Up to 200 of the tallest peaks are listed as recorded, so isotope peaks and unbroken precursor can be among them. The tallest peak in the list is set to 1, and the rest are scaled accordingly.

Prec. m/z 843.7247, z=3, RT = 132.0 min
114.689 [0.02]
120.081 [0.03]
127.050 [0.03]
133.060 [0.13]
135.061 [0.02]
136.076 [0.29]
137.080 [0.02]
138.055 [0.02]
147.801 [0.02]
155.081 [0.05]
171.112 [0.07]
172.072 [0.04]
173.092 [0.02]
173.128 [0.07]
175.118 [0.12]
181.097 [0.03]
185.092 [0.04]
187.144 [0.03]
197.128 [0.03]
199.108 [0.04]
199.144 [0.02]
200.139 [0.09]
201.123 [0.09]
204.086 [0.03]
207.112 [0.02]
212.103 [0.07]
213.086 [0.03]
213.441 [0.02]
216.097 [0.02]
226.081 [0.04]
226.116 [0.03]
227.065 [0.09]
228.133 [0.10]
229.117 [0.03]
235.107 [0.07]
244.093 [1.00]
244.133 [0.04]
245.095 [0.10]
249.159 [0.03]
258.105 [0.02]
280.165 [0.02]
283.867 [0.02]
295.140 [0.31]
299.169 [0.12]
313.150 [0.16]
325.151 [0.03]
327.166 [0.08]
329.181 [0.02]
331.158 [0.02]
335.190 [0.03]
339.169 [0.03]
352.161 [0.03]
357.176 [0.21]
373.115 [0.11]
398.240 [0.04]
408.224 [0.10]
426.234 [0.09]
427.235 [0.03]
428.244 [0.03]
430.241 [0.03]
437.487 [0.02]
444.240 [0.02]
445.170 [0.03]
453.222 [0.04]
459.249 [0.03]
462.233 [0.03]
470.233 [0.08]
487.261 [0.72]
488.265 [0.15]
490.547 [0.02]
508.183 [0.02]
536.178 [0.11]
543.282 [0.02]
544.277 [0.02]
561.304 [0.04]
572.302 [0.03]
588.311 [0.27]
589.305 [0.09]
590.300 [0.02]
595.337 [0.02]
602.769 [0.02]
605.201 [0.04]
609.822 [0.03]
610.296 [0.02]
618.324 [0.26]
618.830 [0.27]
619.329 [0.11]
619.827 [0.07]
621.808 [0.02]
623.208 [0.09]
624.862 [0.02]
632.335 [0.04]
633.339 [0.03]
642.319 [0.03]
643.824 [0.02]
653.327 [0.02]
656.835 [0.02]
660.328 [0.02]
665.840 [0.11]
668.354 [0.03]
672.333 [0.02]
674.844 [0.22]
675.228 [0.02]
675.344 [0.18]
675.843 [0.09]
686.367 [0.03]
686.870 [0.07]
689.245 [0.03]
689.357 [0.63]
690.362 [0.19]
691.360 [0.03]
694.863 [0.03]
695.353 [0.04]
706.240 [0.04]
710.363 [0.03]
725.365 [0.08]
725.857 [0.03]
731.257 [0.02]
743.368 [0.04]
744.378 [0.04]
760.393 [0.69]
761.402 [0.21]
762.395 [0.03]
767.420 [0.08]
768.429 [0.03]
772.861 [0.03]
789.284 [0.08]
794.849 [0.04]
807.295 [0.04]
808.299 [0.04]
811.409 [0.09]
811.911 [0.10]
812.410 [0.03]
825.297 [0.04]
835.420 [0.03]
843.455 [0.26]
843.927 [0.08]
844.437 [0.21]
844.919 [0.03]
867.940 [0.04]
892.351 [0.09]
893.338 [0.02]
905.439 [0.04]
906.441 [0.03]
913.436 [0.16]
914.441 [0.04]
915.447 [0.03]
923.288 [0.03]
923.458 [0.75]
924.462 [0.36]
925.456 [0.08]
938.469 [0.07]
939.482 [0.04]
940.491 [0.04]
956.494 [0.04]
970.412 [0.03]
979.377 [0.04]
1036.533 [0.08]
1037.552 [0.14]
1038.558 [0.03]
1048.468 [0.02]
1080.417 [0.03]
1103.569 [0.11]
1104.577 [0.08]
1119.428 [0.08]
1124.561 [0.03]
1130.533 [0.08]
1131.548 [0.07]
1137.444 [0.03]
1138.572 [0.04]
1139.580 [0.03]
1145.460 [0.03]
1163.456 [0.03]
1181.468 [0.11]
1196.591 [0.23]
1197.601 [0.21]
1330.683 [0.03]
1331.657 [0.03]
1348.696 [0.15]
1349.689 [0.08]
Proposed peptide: DQLPDC(+57.02)YSTTPGGTLYATTPGGTR 0.99
Mods: carbamidomethylation on C6 | Calculated monoisotopic mass: 2528.1489 Da | Error: +1.3 ppm | Share of listed intensity explained: 57% | Backbone bonds with an ion: 13 of 23 | Protein: Eukaryotic translation initiation factor 4E-binding protein 3 (EIF4EBP3, O60516) | Position in protein: 14-37
Ion assignments:
244.093,b2+
923.458,y9+
487.261,y5+
760.393,y8+
689.357,y7+
924.462,y9+ iso1
136.076,Imm-Y
588.311,y6+
674.844,y14++
761.402,y8+ iso1
357.176,b3+
690.362,y7+ iso1
675.344,y14++ iso1
313.150,int TPGG
1348.696,y14+
488.265,y5+ iso1
175.118,y1+
665.840,y14-H2O++
1181.468,b10+
373.115,int PDC(+57.02)
536.178,int PDC(+57.02)Y
245.095,b2+ iso1
623.208,int PDC(+57.02)YS
892.351,b7+
426.234,int PGGTL
227.065,b2-NH3+
675.843,y14++ iso2
1036.533,y10+
1349.689,y14+ iso1
725.365,y15++
470.233,y5-NH3+
235.107,int YA
212.103,int PGG
171.112,int TP-CO
155.081,int PG
226.081,b2-H2O+
185.092,int PD-CO
905.439,y9-H2O+
743.368,y8-NH3+
244.133,y5++
744.378,y8-NH3+ iso1
979.377,b8+
199.108,int TP
453.222,y9-H2O++
1163.456,b10-H2O+
181.097,int TP-H2O
427.235,int PGGTL iso1
691.360,y7+ iso2
1330.683,y14-H2O+
1331.657,y14-NH3+
213.086,int PD
906.441,y9-H2O+ iso1
339.169,b3-H2O+
1080.417,b9+
462.233,y9++
207.112,int YA-CO
672.333,y7-NH3+
137.080,Imm-Y iso1
329.181,a3+
216.097,a2+
173.092,int AT

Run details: Sample source (organism): Homo sapiens. Sample conditions: material: colorectal tissue, microdissected cells (FFPE); clinical group: adenoma. The peptides result from digestion with trypsin. Fragmentation was done with HCD.